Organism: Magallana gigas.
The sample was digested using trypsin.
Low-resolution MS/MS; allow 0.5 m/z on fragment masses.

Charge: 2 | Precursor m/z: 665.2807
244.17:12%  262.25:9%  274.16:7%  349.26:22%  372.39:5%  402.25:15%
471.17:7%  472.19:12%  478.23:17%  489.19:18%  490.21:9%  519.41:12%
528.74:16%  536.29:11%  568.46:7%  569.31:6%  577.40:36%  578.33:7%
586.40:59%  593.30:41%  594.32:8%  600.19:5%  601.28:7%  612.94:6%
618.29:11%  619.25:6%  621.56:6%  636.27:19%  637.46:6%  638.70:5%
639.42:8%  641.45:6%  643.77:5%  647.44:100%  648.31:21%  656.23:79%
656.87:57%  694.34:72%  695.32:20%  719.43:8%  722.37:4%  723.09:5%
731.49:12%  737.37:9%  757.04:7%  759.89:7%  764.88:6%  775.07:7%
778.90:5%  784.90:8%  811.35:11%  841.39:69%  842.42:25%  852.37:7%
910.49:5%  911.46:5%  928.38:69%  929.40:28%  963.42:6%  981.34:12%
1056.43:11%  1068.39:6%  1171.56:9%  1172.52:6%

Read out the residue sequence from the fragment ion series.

Neutral mass 1328.547 Da (precursor m/z 665.2807, 2+).

y series, C-terminal end first, starting from the mass of water plus a proton (19.018):
y2 262.25: +243.23 = a gap that fits D + K/Q, or E + N, or G + W, or R + S (order open)
y3 349.26: +87.01 = S
y4 478.23: +128.97 = E
y5 593.30: +115.07 = D
y6 694.34: +101.04 = T
y7 841.39: +147.05 = F
y8 928.38: +86.99 = S
y9 1056.43: +128.05 = K/Q
y10 1171.56: +115.13 = D
MH+ minus the last y ion: 157.99 = a gap that fits A + S, or G + T (order open)

With a proton (1.007) as the starting point, the b ladder from the N-terminus reads:
b 274.16: +273.15 = a gap that fits C(+57.02) + L/I, or S + W (order open)
b 402.25: +128.09 = K/Q
b 489.19: +86.94 = S
b 636.27: +147.08 = F
b 737.37: +101.10 = T
b 852.37: +115.00 = D
b 981.34: +128.97 = E
b 1068.39: +87.05 = S
The last b ion falls 243.15 short of MH+ minus water, which corresponds to a gap that fits D + K/Q, or E + N, or G + W, or R + S (order open)

These singly charged ions give only part of the sequence: [gap 157.99]D(K/Q)SFTDES[gap 243.23].

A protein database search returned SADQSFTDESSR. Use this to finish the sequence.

SA accounts for the 157.99 gap (calc. 158.069).
SR accounts for the 243.23 gap (calc. 243.133).
Peptide mass: 1328.548 Da (calculated).

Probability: 0.99
Ion assignments:
* 262.25 = y2
* 349.26 = y3
* 478.23 = y4
* 593.30 = y5
* 694.34 = y6
* 841.39 = y7
* 928.38 = y8
* 1056.43 = y9
* 528.74 = y9++
* 1171.56 = y10
* 586.40 = y10++
* 274.16 = b3
* 402.25 = b4
* 489.19 = b5
* 636.27 = b6
* 737.37 = b7
* 852.37 = b8
* 981.34 = b9
* 1068.39 = b10
* 244.17 = y2-H2O
* 910.49 = y8-H2O
* 577.40 = y10-H2O++
* 471.17 = b5-H2O
* 472.19 = b5-NH3
* 618.29 = b6-H2O
* 719.43 = b7-H2O
* 963.42 = b9-H2O
* 656.23 = precursor-H2O++
* 594.32 = y5 13C
* 637.46 = b6 13C
* 695.32 = y6 13C
* 842.42 = y7 13C
* 929.40 = y8 13C
* 1172.52 = y10 13C